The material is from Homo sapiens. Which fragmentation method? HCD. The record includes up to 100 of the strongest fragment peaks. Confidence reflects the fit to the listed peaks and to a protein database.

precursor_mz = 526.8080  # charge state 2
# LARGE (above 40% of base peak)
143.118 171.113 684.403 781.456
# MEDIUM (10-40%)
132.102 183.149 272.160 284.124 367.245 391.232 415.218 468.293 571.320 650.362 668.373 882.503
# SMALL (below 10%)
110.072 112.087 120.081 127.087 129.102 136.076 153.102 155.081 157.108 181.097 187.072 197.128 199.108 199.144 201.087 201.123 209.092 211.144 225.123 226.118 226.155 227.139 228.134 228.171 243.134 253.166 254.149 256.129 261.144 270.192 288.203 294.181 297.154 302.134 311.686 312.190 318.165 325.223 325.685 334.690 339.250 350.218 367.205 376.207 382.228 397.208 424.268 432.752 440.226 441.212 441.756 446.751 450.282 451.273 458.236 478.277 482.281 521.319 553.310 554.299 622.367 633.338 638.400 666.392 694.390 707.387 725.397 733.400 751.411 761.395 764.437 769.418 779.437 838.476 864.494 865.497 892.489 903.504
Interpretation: AVTPLRPGEL
How sure: 0.99
Modifications: none; Calculated mass: 1051.6026 Da; Precursor error: -1.1 ppm; Share of listed intensity explained: 81%; Bond coverage: 8 of 9; Protein: Histone-lysine N-methyltransferase SMYD3 (SMYD3, Q9H7B4); Location: 20-29; Species: Homo sapiens; Observed mass: 1051.601 Da
Marked peaks: 112.09 (R-NH3 immonium), 127.09 (int PG-CO), 132.10 (y1), 143.12 (a2), 153.10 (b2-H2O), 155.08 (int PG), 171.11 (b2), 181.10 (int TP-H2O), 183.15 (int PL-CO), 187.07 (int GE), 199.11 (int TP), 201.12 (int VT), 211.14 (int PL), 243.13 (y2-H2O), 254.15 (b3-H2O), 261.14 (y2), 270.19 (int LR), 272.16 (b3), 284.12 (int PGE), 294.18 (int TPL-H2O), 312.19 (int TPL), 318.17 (y3), 367.25 (int PLR), 382.23 (y7-H2O^2), 391.23 (y7^2), 397.21 (y4-H2O), 415.22 (y4), 424.27 (int LRPG), 432.75 (y8-H2O^2), 440.23 (int RPGE), 441.76 (y8^2), 468.29 (int TPLR), 482.28 (y9-H2O^2), 521.32 (int PLRPG), 553.31 (y5-H2O), 571.32 (y5), 638.40 (b6), 650.36 (int PLRPGE), 666.39 (y6-H2O), 684.40 (y6), 764.44 (y7-NH3), 781.46 (y7), 864.49 (y8-H2O), 882.50 (y8), 903.50 (b9-H2O)